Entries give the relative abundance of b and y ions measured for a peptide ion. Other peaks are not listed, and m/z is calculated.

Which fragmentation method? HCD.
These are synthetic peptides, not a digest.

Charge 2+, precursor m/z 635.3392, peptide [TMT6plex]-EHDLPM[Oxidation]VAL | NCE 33
[484.739, 1000] = b6(2+)
[724.383, 400] = b4
[411.221, 220] = b5(2+)
[611.299, 220] = b3
[534.273, 200] = b7(2+)
[362.695, 160] = b4(2+)
[546.296, 80] = y5
[569.792, 60] = b8(2+)
[203.139, 20] = y2
[496.272, 20] = b2
[968.471, 20] = b6
[132.102, 10] = y1
[359.213, 10] = b1

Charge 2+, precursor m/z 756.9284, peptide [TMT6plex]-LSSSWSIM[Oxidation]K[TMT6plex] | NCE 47
[343.254, 1000] = b1
[604.350, 740] = b4
[430.286, 720] = b2
[376.276, 670] = y1
[517.318, 550] = b3
[877.462, 370] = b6
[790.430, 300] = b5
[990.546, 50] = b7
[523.311, 20] = y2

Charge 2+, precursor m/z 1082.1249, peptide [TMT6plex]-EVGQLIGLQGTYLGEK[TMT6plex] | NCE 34
[756.445, 1000] = b5
[869.529, 920] = b6
[643.361, 810] = b4
[1294.720, 730] = y10
[562.340, 670] = y3
[996.556, 570] = y7
[376.276, 540] = y1
[359.213, 530] = b1
[458.281, 370] = b2
[1124.615, 350] = y8
[926.551, 340] = b7
[675.424, 310] = y4
[1039.635, 310] = b8
[1167.693, 300] = b9
[838.487, 290] = y5
[1407.804, 270] = y11
[515.303, 160] = b3
[505.318, 150] = y2
[1237.699, 130] = y9
[939.535, 100] = y6
[1224.715, 70] = b10
[1520.889, 70] = y12
[1601.910, 60] = b13
[1705.969, 60] = y14
[1325.763, 50] = b11
[1488.826, 50] = b12
[1787.974, 40] = b15
[1805.037, 40] = y15